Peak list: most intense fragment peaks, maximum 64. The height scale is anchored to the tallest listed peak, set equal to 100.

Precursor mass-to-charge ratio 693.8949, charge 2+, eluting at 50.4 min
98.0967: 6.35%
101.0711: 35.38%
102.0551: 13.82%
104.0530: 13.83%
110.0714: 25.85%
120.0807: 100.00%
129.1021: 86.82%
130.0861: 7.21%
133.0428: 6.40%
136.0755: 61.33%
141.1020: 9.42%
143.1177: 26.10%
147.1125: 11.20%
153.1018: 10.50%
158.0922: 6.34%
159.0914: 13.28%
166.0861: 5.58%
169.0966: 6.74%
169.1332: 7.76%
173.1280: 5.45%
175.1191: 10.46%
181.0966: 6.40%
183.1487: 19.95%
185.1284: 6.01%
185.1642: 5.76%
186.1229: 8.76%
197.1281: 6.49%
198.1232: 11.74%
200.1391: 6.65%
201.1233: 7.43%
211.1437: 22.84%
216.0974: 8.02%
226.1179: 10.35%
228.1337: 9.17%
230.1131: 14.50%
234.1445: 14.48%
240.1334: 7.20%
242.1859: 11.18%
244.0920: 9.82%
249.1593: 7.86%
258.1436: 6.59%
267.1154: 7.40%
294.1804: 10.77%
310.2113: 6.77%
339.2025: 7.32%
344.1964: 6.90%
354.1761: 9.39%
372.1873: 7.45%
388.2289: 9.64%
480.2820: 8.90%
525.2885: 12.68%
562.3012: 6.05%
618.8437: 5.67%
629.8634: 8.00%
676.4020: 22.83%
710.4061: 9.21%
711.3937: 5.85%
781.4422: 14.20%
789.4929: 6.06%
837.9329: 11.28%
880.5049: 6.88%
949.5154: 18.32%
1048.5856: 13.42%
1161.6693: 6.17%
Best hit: (cam)-APLVC(cam)LPVFVSK
Match confidence: good
Alternative assignments: none
Modified residues: carbamidomethylation on the N-terminus and carbamidomethylation on C5
Formula: C65H107N15O16S
Theoretical neutral mass: 1385.7741 Da
Precursor mass error: +0.8 ppm
Explained intensity: 44%
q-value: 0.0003
Precursor neutral mass: 1385.775 Da
Fragment assignments: y1 147.1125, y2 234.1445, y4 480.2820, y6 676.4020, y7 789.4929, y8 949.5154, y9 1048.5856, y10 1161.6693, y11^2 629.8634, b2 226.1179, b3 339.2025, y1-H2O 129.1021, y1-NH3 130.0861, a1 101.0711, a2 198.1232, int PLV 310.2113, int PVF 344.1964, F immonium 120.0807, C(cam) immonium 133.0428

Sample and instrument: Conditions of this sample: material: liver. The peptides come from proteins digested with trypsin. Acquired with HCD fragmentation.